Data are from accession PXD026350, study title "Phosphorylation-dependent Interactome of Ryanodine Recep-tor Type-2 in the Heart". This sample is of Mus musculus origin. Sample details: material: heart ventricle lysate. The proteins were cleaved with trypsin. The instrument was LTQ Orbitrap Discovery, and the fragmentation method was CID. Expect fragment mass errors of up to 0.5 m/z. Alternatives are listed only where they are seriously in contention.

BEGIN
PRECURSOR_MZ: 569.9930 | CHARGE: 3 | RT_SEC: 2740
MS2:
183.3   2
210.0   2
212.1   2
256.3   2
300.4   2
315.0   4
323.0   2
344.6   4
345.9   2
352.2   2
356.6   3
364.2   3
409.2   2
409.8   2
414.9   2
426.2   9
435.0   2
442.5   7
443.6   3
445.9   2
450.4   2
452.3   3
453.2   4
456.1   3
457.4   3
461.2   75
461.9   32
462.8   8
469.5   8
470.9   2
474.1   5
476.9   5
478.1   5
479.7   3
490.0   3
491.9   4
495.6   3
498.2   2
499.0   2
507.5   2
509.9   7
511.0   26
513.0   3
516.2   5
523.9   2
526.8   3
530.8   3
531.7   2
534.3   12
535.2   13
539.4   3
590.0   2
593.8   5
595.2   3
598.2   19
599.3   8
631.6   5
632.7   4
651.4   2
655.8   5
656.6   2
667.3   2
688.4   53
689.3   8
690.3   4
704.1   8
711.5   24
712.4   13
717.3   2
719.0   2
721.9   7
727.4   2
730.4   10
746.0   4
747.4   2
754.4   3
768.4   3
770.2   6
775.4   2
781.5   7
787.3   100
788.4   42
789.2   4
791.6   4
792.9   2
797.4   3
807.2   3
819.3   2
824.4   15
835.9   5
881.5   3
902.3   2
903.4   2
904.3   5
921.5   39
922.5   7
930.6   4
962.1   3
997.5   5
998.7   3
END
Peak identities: 598.2 is y5 | 711.5 is y6 +L | 824.4 is y7 +L | 921.5 is y8 +P | 461.2 is y8++ | 511.0 is y9++ +V | 426.2 is b3 +(cam)-RLV | 688.4 is b5 +FD | 787.3 is b6 +V | 997.5 is b8 +PL | 599.3 is y5 13C | 689.3 is b5 13C | 712.4 is y6 13C | 788.4 is b6 13C | 922.5 is y8 13C
Peptide: (cam)-RLVFDVPLLNEHAK
Confidence: 70%